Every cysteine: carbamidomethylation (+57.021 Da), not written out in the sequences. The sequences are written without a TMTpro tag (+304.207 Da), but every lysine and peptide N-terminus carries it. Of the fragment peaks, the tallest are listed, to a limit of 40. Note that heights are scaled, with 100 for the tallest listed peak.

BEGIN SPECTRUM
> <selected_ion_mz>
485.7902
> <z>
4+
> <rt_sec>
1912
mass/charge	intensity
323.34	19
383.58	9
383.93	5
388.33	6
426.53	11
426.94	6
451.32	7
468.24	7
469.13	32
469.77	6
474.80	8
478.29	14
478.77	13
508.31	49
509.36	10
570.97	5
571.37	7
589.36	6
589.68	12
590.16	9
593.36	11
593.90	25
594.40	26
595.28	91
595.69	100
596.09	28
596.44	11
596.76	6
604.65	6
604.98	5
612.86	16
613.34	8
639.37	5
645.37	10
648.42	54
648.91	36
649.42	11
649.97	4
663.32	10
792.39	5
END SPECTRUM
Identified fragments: 451.32 = y1 +K | 508.31 = y2 +G | 645.37 = y3 +H | 323.34 = y3²⁺ | 469.77 = y7³⁺ | 663.32 = b3 +QTE | 792.39 = b4 +E | 612.86 = b5²⁺ +K | 648.42 = b6²⁺ +A | 509.36 = y2 M+1
Plausible peptides: {"QTEEKAHGK": "99%"}
Mods: only the fixed ones
Formula: C66[13C]21H145N17[15N]6O25
Explained intensity: 26%
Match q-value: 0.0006
Measured neutral mass: 1939.132 Da

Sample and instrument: The analysed material came from Macaca mulatta. The sample: run type: fraction series; material: seminal fluid; mixed conditions: pre-THC, moderate THC, heavy THC and post-discontinuation samples plus pooled reference. Cleavage enzyme: trypsin. Instrument | Orbitrap Fusion. Fragments were measured at unit resolution, so match them within 0.5 m/z.